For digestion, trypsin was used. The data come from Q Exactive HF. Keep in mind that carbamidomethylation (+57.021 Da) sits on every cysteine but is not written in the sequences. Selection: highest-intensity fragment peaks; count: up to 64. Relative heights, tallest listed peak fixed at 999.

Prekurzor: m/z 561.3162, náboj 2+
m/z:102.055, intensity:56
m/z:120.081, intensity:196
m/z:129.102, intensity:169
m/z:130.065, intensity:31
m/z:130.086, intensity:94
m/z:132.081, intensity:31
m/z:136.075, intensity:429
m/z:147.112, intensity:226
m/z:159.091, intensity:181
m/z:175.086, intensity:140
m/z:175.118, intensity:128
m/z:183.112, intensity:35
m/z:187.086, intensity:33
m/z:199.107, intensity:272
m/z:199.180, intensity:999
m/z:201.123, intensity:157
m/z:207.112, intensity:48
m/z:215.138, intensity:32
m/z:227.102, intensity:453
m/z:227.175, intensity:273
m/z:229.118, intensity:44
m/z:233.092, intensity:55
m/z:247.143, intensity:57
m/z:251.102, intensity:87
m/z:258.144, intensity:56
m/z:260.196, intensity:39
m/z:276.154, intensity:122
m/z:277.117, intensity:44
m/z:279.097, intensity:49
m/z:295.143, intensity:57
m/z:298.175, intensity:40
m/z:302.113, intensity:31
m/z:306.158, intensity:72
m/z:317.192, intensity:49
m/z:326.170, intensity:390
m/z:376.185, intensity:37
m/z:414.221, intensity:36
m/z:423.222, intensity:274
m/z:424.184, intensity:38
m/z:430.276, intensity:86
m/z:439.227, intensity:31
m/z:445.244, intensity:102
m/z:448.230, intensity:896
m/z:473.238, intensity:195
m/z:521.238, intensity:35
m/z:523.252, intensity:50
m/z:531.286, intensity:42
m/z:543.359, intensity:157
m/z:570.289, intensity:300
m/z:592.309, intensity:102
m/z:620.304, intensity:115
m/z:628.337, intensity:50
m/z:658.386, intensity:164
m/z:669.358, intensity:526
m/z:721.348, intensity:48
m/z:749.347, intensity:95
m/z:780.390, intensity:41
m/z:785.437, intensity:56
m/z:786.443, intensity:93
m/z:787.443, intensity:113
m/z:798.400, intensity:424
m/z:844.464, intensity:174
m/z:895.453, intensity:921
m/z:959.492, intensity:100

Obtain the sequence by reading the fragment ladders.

Precursor record: m/z 561.3162 | charge 2+ | neutral mass 1120.618 Da.

y ions: C-terminus first, starting mass water plus a proton (19.018):
y1 147.112: +128.094 = K
y2 276.154: +129.042 = E
y3 423.222: +147.068 = F
y4 570.289: +147.067 = F
y5 669.358: +99.069 = V
y6 798.400: +129.042 = E
y7 895.453: +97.053 = P
Final y -> MH+: 226.17 = maybe L/I + L/I

These steps get as far as (226.17 Da)PEVFFEK, leaving the gaps open.

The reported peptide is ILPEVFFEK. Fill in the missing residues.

Gap 226.17 -> IL (226.168)
Calculated mass 1120.617 Da; observed 1120.618 Da.

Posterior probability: 99%
What each peak is: 102.055 is immonium E | 120.081 is immonium F | 129.102 is y1-H2O | 130.086 is y1-NH3 | 147.112 is y1 | 199.107 is internal PE-CO | 199.180 is a2 | 201.123 is internal EV-CO | 227.102 is internal PE | 227.175 is b2 | 229.118 is internal EV | 247.143 is internal VF | 258.144 is y2-H2O | 276.154 is y2 | 277.117 is internal FE | 295.143 is internal FF | 326.170 is internal PEV | 376.185 is internal EVF | 423.222 is y3 | 424.184 is internal FFE | 439.227 is y7-H2O++ | 448.230 is y7++ | 473.238 is internal PEVF | 523.252 is internal EVFF | 570.289 is y4 | 620.304 is internal PEVFF | 669.358 is y5 | 749.347 is internal PEVFFE | 780.390 is y6-H2O | 798.400 is y6 | 895.453 is y7
Further peaks fit a co-eluting peptide: YDWDLLAAR (2+), giving 175.118 is y1 | 279.097 is b2 | 317.192 is y3 | 430.276 is y4 | 543.359 is y5 | 658.386 is y6 | 844.464 is y7 | 959.492 is y8